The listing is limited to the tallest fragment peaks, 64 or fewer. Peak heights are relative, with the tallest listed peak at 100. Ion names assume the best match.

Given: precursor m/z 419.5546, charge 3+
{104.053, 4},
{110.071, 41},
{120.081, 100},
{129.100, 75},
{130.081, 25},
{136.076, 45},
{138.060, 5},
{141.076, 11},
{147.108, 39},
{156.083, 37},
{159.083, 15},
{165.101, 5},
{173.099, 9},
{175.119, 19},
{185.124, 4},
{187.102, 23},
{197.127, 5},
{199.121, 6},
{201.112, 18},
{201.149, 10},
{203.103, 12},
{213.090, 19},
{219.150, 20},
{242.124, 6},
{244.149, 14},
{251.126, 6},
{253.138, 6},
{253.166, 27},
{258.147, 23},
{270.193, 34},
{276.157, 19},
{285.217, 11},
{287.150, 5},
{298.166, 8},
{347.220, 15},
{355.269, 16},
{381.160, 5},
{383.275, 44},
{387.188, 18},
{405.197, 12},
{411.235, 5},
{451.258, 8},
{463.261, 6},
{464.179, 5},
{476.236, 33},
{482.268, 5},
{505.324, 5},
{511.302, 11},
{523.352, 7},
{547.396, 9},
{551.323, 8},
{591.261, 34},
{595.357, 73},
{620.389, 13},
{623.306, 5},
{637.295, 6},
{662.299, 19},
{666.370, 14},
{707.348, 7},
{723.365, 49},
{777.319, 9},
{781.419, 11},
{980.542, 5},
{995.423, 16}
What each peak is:
595.357  b5
383.275  b3
591.261  y5
270.193  b2
476.236  y4
253.166  b2-17
258.147  y2-18
276.157  y2
662.299  y6
387.188  y3-18
203.103  y3(2+)
405.197  y3
781.419  b7
777.319  y7
Putative peptide: LRIPDADAEEK [confident, 99%]
Modified residues: none
Chemical formula: C53H89N15O20
Intensity explained: 31%
Bonds covered: 8 of 10
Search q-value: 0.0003
Neutral mass: 1255.642 Da
Stretches of unproven order: L1-R2, E10-K11

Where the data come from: The enzyme used for digestion was trypsin.